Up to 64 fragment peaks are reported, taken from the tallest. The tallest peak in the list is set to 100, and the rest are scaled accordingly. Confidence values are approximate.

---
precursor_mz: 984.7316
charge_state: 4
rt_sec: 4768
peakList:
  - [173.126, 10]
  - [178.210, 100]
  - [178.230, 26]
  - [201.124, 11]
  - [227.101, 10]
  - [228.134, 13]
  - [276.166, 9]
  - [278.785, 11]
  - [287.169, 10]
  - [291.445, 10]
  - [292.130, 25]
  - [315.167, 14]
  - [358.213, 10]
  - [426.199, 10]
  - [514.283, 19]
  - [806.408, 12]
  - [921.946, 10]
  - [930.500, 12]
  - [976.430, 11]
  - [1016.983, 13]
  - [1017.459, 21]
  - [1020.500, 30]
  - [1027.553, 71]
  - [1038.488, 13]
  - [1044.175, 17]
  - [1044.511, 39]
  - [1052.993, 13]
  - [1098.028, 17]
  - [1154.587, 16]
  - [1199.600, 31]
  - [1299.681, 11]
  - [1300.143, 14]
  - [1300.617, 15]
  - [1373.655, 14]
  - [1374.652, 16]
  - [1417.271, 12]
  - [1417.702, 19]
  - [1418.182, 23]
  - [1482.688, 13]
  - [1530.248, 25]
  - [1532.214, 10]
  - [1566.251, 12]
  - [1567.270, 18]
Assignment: SLYQSAGVAPESFEYIEAHGTGTK[GG]VGDPQELNGITR (confidence 0.90)
Mods: a diglycine remnant of ubiquitin on K24; Theoretical neutral mass: 3934.8973 Da; Mass error: -0.0 ppm; Bonds covered: 9 of 35; Order not fixed by the main ion series: S1-L2, Y3-V8, P10-S12, E14-V25, G26-D27, Q29-I34, T35-R36
What each peak is: {"y9": 1027.55, "y28^3 iso1": 1044.51, "y11": 1199.60, "y27^3": 1020.50, "y27^2": 1530.25, "y9^2": 514.28, "y28^3": 1044.18, "y24^2": 1373.66, "y23^2": 1300.14, "int SAGV": 315.17, "int AGV": 228.13, "y8": 930.50, "b8": 806.41, "b2": 201.12, "a2": 173.13, "y2": 276.17}

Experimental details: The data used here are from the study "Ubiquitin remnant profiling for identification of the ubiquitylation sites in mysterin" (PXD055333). organism=Homo sapiens. The sample: strain: HEK293T; material: cells; genotype: mysterin RING finger and RZ finger mutant (H4014N/H4509A) overexpression; extract: K-ε-GG ubiquitin remnant peptide enrichment. The enzyme used for digestion was trypsin. Acquired on Orbitrap Fusion Lumos with HCD.